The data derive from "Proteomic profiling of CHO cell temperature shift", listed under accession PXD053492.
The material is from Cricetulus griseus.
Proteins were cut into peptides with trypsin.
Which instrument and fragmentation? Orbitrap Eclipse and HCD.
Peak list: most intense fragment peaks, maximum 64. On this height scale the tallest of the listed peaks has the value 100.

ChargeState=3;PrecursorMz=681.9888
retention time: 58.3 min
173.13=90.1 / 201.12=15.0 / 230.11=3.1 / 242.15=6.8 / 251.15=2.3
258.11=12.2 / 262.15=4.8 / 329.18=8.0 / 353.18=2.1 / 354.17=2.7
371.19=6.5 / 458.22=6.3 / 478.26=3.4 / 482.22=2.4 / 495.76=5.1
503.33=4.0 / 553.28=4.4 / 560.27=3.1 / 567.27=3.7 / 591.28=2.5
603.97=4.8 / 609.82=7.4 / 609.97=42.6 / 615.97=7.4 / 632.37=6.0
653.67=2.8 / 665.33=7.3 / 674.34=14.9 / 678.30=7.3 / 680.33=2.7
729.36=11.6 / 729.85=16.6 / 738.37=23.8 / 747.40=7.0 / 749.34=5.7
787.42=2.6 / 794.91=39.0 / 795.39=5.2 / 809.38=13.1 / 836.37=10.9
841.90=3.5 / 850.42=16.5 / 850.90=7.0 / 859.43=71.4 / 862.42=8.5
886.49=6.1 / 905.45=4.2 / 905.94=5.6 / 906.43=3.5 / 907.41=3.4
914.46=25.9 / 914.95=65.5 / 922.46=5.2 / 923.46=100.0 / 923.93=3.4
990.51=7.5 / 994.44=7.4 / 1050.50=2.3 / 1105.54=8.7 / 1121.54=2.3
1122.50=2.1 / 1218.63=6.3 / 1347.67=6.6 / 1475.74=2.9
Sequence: IHVSDQELQSASASVDDSR
Confidence: 90%
Molecular formula: C82H134N26O35
Intensity explained: 8%
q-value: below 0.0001
Source protein: Ubiquitin-like modifier-activating enzyme 1 (Uba1, G3IBG3)
Observed mass: 2042.945 Da
Order not shown by the fragments: I1-H2, V3-Q6, S14-D17, S18-R19
Ion assignments:
  262.15 y2
  678.30 y6
  749.34 y7
  836.37 y8
  907.41 y9
  994.44 y10
  1122.50 y11
  251.15 b2
  680.33 b6
  809.38 b7
  922.46 b8
  560.27 b10-H2O^2